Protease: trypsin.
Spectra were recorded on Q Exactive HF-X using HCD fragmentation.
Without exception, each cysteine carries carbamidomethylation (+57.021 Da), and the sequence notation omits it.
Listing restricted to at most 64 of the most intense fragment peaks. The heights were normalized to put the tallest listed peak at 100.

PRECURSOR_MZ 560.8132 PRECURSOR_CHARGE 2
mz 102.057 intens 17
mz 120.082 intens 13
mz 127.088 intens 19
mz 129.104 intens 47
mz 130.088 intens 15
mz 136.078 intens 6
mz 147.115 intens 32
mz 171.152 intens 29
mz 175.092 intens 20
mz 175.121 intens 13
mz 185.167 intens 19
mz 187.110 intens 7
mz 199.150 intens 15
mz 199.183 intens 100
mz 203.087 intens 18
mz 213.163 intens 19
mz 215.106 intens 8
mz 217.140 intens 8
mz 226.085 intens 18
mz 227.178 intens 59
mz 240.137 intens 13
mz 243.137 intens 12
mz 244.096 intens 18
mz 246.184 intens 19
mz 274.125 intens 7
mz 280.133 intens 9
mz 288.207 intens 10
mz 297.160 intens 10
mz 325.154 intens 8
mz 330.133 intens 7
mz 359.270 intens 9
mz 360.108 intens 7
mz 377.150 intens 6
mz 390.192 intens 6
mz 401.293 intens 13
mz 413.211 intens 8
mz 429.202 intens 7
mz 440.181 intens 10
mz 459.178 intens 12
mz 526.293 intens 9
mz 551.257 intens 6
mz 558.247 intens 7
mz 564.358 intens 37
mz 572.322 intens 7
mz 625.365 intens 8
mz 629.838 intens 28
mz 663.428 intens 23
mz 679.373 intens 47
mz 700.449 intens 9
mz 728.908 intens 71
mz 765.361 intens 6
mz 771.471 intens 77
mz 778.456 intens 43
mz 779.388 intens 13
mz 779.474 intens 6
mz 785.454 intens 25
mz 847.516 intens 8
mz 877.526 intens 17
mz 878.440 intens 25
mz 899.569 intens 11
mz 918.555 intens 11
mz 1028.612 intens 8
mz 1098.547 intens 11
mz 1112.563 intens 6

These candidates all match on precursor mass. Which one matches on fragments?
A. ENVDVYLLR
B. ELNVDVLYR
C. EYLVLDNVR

Final answer: A, ENVDVYLLR.

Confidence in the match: firm, 99%
Peak annotations: 175.121 = y1, 288.207 = y2, 401.293 = y3, 564.358 = y4, 663.428 = y5, 778.456 = y6, 877.526 = y7, 244.096 = b2, 226.085 = b2-18, 325.154 = b3-18, 440.181 = b4-18, 102.057 = a1, 136.078 = Imm-Y
Likely also present: ILVVDDEKPISDIVK (3+), giving 147.115 = y1, 227.178 = b2, 246.184 = y2, 359.270 = y3, 771.471 = y7, 899.569 = y8, 1028.612 = y9